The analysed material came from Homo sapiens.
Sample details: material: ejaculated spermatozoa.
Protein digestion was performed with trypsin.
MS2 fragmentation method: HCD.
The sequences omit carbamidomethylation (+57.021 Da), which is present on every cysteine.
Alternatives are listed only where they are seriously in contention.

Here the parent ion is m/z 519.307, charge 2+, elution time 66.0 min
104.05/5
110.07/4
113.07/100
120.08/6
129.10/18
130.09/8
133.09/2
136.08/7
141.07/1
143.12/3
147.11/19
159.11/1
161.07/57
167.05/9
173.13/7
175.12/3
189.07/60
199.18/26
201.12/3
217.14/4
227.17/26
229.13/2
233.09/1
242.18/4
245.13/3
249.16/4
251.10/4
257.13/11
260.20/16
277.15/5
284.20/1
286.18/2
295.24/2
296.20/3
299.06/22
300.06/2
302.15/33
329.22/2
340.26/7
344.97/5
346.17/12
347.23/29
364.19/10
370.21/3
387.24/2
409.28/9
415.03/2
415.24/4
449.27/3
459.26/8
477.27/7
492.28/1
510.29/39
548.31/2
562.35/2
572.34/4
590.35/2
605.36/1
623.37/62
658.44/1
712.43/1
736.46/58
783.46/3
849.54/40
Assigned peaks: y1 = 147.11, y2 = 260.20, y3 = 347.23, y4 = 510.29, y5 = 623.37, y6 = 736.46, y7 = 849.54, b2 = 189.07, b3 = 302.15, b4 = 415.24, y1-H2O = 129.10, y1-NH3 = 130.09, y2-H2O = 242.18, y3-H2O = 329.22, y4-H2O = 492.28, y5-H2O = 605.36, a2 = 161.07, a4 = 387.24, int. SL-CO = 173.13, int. LL-CO = 199.18, int. SL = 201.12, int. ML-CO = 217.14, int. LL = 227.17, int. YS-H2O = 233.09, int. ML = 245.13, int. LY-CO = 249.16, int. YS = 251.10, int. LY = 277.15, int. LLL = 340.26, int. LYS-H2O = 346.17, int. LYS = 364.19, int. LLYS = 477.27, Imm-M = 104.05, Imm-Y = 136.08
Interpretation: GMLLLYSLK, confident, 99%
Modifications: none; Chemical formula: C49H84N10O12S; Theoretical neutral mass: 1036.5991 Da; Backbone bonds with an ion: 7 of 8; From protein: Dynein axonemal intermediate chain 1 (DNAI1, Q9UI46); Location: 363-371; Organism: Homo sapiens; Observed mass: 1036.599 Da; Residues whose order the peaks leave open: G1-M2